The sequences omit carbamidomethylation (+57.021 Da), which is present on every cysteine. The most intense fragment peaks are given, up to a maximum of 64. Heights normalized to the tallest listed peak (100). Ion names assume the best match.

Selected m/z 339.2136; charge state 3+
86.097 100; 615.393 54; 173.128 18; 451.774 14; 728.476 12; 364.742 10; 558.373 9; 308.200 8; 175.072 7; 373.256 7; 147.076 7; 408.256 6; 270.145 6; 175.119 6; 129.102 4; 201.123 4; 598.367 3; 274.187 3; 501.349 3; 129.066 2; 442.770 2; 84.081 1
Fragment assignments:
ion	m/z
y1	175.12
y2	274.19
y3	373.26
y4	501.35
y5	558.37
y6	615.39
y6++	308.20
y7	728.48
y7++	364.74
y8++	408.26
y9++	451.77
b2	201.12
y6-NH3	598.37
y9-H2O++	442.77
b3-H2O	270.15
a2	173.13
SS-CO internal	147.08
SS internal	175.07
immonium K-NH3	84.08
immonium L/I	86.10
Possible identities:
1. ISSLGGKVVR (0.99)
Calculated monoisotopic mass: 1014.6186 Da
Protein: Amidase domain-containing protein (SMACR_07005, A0A8S8ZT19)
Residues: 388-397

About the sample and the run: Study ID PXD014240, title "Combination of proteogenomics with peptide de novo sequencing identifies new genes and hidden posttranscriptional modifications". In terms of species, the sample is from Sordaria macrospora. Experimental condition: strain: R19027 (wild type); genotype: wild type; genome: PRJNA391581; material: mycelium; time: 7 days; medium: BMM liquid medium; method: trypsin digestion, pH 8. Digestion was done with trypsin.